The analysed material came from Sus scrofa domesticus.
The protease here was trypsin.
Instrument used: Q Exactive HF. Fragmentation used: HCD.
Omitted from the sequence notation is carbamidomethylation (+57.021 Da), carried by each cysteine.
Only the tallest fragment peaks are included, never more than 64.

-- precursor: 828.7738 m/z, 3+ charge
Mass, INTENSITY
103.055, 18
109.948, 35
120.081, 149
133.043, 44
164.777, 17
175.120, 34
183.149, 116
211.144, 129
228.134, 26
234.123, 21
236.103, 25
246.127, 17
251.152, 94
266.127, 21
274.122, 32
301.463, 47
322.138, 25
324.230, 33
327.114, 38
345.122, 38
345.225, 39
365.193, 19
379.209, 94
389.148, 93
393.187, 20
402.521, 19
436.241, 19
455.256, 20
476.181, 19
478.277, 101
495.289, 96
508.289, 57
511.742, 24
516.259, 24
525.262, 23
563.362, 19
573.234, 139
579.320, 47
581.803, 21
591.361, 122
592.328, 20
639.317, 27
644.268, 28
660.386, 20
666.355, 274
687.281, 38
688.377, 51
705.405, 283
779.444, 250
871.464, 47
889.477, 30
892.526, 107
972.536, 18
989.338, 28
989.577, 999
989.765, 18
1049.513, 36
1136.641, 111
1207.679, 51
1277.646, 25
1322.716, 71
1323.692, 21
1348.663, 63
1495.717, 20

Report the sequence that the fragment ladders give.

With m/z 828.7738 and charge 3+, the precursor has a neutral mass of 2483.300 Da.

Beginning at water plus a proton (19.018), read the y ions from the C-terminus:
y1 175.120: +156.102 = R
y3 345.225: +170.105 = a mass that would fit A + V, or G + L/I
y4 508.289: +163.064 = Y
y5 579.320: +71.031 = A
y6 666.355: +87.035 = S
y7 779.444: +113.089 = L/I
y8 892.526: +113.082 = L/I
y9 989.577: +97.051 = P
y10 1136.641: +147.064 = F
y11 1207.679: +71.038 = A
y12 1322.716: +115.037 = D
What remains between the final y ion and the whole peptide (MH+)? 1161.59 = residues left unassigned

b series read N-terminus first; origin at a proton (1.007):
b2 251.152: +250.145 = a mass that would fit H + L/I
b3 379.209: +128.057 = Q
b4 478.277: +99.068 = V
b5 591.361: +113.084 = L/I
b6 705.405: +114.044 = N
b8 889.477: +184.072 = a mass that would fit P + S
b9 1049.513: +160.036 = C(+57.02)
b? 1348.663: +299.150 = a mass that would fit L/I + W
b? 1495.717: +147.054 = F

Across the two ladders, b 1049.513 to the complement of y 1322.716: 113.09 = L/I

Putting the steps together: (250.145 Da)QVLN(184.072 Da)CLDAFPLLSAY(170.105 Da)R. This is not a full sequence. Mass does not tell L from I, so L stands for either.

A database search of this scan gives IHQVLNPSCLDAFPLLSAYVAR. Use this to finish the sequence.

250.145 = IH (calculated 250.143)
184.072 = PS (calculated 184.085)
170.105 = VA (calculated 170.106)
Its calculated mass is 2483.300 Da, and the precursor gives 2483.300.

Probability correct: 99%
Ions assigned: 175.120 is y1; 345.225 is y3; 508.289 is y4; 579.320 is y5; 666.355 is y6; 779.444 is y7; 892.526 is y8; 989.577 is y9; 495.289 is y9^2; 1136.641 is y10; 1207.679 is y11; 1322.716 is y12; 251.152 is b2; 379.209 is b3; 478.277 is b4; 591.361 is b5; 705.405 is b6; 889.477 is b8; 1049.513 is b9; 525.262 is b9^2; 581.803 is b10^2; 1277.646 is b11; 639.317 is b11^2; 1348.663 is b12; 1495.717 is b13; 972.536 is y9-NH3; 688.377 is b6-NH3; 871.464 is b8-H2O; 436.241 is b8-H2O^2; 516.259 is b9-H2O^2; 563.362 is a5; 183.149 is int(PL-CO); 211.144 is int(PL); 228.134 is int(QV); 246.127 is int(CL-CO); 266.127 is int(HQ); 274.122 is int(CL); 322.138 is int(SAY); 324.230 is int(PLL); 327.114 is int(PSC-H2O); 345.122 is int(PSC); 365.193 is int(HQV); 389.148 is int(CLD); 476.181 is int(SCLD); 573.234 is int(PSCLD); 644.268 is int(PSCLDA); 120.081 is imm F; 133.043 is imm C(cam)